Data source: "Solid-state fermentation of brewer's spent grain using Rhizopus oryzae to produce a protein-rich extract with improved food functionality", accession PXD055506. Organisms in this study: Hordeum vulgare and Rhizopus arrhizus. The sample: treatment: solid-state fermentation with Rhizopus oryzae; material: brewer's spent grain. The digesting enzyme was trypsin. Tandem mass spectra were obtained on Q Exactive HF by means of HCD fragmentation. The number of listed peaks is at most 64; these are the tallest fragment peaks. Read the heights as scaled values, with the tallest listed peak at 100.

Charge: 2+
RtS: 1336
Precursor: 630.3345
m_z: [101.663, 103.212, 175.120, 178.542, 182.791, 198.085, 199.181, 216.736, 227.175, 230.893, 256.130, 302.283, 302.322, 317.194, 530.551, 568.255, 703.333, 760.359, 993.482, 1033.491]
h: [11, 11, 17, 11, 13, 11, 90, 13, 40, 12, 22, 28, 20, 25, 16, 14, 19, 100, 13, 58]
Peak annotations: 175.120 y1; 317.194 y3; 703.333 y7; 760.359 y8; 1033.491 y11; 227.175 b2; 199.181 a2
Candidate peptides:
* LLSSVGAEADAAR 90%
Formula: C52H90N16O20
Mass error: +2.2 ppm
Bonds covered: 5 of 12
Taxon: Rhizopus oryzae
Neutral mass: 1258.654 Da
Residues the ladder does not order: S3-V5, A7-D10